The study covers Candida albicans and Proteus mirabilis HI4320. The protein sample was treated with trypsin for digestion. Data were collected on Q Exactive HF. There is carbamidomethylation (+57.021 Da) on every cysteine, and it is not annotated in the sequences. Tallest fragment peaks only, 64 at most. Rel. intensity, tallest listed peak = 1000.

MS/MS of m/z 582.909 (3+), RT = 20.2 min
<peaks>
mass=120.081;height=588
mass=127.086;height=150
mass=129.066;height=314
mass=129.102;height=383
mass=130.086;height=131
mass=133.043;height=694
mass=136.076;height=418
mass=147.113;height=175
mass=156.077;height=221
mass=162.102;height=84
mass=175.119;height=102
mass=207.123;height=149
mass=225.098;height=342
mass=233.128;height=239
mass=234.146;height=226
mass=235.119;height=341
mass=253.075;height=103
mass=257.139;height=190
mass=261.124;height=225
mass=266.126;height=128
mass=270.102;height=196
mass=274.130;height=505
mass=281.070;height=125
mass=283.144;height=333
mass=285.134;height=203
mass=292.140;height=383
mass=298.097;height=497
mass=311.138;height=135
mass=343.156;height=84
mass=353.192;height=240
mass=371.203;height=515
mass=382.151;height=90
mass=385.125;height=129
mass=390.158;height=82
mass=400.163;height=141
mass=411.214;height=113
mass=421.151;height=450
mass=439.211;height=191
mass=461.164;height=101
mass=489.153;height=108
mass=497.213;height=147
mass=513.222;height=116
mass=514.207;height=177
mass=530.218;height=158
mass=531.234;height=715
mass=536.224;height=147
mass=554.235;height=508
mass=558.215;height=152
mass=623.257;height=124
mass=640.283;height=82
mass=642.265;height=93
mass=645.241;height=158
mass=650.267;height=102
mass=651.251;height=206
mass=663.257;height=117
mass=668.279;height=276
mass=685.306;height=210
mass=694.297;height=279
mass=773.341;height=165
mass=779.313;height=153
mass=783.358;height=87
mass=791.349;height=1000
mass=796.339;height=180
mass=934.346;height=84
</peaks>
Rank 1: GPHFDNQCPYCHSK
Reliability: confident
Also possible: none close
Formula: C74H103N23O23S2; Monoisotopic mass: 1745.7039 Da; Intensity explained: 82%; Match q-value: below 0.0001; Source protein: DNA helicase (PMI2478, B4EWU5); Organism: Proteus mirabilis; Observed mass: 1745.705 Da
Explained peaks:
<peaks>
mass=120.081;height=588 "immonium F"
mass=127.086;height=150 "a2"
mass=129.066;height=314 "n/a"
mass=129.102;height=383 "y1-18"
mass=130.086;height=131 "y1-17"
mass=133.043;height=694 "immonium C(cam)"
mass=136.076;height=418 "immonium Y"
mass=147.113;height=175 "y1"
mass=156.077;height=221 "n/a"
mass=162.102;height=84 "n/a"
mass=175.119;height=102 "n/a"
mass=207.123;height=149 "int PH-28"
mass=225.098;height=342 "int HS"
mass=233.128;height=239 "int PY-28"
mass=234.146;height=226 "y2"
mass=235.119;height=341 "int PH"
mass=253.075;height=103 "n/a"
mass=257.139;height=190 "int HF-28"
mass=261.124;height=225 "int PY"
mass=266.126;height=128 "n/a"
mass=270.102;height=196 "int CH-28"
mass=274.130;height=505 "b3-18"
mass=281.070;height=125 "n/a"
mass=283.144;height=333 "n/a"
mass=285.134;height=203 "int HF"
mass=292.140;height=383 "b3"
mass=298.097;height=497 "int CH"
mass=311.138;height=135 "n/a"
mass=343.156;height=84 "n/a"
mass=353.192;height=240 "y3-18"
mass=371.203;height=515 "y3"
mass=382.151;height=90 "n/a"
mass=385.125;height=129 "int CHS"
mass=390.158;height=82 "b7-17^2+"
mass=400.163;height=141 "int HFD"
mass=411.214;height=113 "a4"
mass=421.151;height=450 "int CPY"
mass=439.211;height=191 "b4"
mass=461.164;height=101 "n/a"
mass=489.153;height=108 "n/a"
mass=497.213;height=147 "int PHFD"
mass=513.222;height=116 "y4-18"
mass=514.207;height=177 "y4-17"
mass=530.218;height=158 "n/a"
mass=531.234;height=715 "y4"
mass=536.224;height=147 "b5-18"
mass=554.235;height=508 "b5"
mass=558.215;height=152 "int PYCH"
mass=623.257;height=124 "n/a"
mass=640.283;height=82 "a6"
mass=642.265;height=93 "n/a"
mass=645.241;height=158 "int PYCHS"
mass=650.267;height=102 "b6-18"
mass=651.251;height=206 "b6-17"
mass=663.257;height=117 "n/a"
mass=668.279;height=276 "b6"
mass=685.306;height=210 "n/a"
mass=694.297;height=279 "y5"
mass=773.341;height=165 "y6-18"
mass=779.313;height=153 "b7-17"
mass=783.358;height=87 "n/a"
mass=791.349;height=1000 "y6"
mass=796.339;height=180 "b7"
mass=934.346;height=84 "y7-17"
</peaks>